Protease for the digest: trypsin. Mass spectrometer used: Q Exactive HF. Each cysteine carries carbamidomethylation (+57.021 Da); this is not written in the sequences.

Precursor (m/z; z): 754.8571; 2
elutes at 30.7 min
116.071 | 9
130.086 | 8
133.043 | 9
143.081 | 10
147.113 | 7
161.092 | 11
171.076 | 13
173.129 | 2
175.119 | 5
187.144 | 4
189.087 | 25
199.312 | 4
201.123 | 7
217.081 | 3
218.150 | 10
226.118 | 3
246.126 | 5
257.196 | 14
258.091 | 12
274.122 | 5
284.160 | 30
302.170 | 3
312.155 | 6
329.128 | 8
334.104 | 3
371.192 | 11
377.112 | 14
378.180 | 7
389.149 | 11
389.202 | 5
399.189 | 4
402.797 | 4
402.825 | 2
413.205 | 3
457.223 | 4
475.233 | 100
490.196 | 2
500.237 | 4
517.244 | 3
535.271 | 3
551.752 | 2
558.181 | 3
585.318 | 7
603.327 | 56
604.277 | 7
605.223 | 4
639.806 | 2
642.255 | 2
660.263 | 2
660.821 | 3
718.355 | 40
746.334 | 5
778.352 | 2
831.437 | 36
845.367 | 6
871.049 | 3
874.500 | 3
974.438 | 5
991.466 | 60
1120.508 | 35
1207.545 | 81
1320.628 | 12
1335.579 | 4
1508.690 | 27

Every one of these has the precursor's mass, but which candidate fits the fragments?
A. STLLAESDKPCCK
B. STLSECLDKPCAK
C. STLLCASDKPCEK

Answer: B

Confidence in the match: 99%
Annotation: y1 147.113, y2 218.150, y3 378.180, y4 475.233, y5 603.327, y6 718.355, y7 831.437, y8 991.466, y9 1120.508, y10 1207.545, y10(2+) 604.277, y11 1320.628, y11(2+) 660.821, b2 189.087, b3 302.170, b4 389.202, y1-17 130.086, y2-17 201.123, y4-18 457.223, y8-17 974.438, y9-18(2+) 551.752, b2-18 171.076, b3-18 284.160, b4-18 371.192, b5-18 500.237, b6-18 660.263, a2 161.092, SE internal 217.081, CL-28 internal 246.126, PC internal 258.091, CL internal 274.122, PCA internal 329.128, SEC internal 377.112, CLD internal 389.149, LSEC internal 490.196, CLDK internal 517.244, Imm-C(cam) 133.043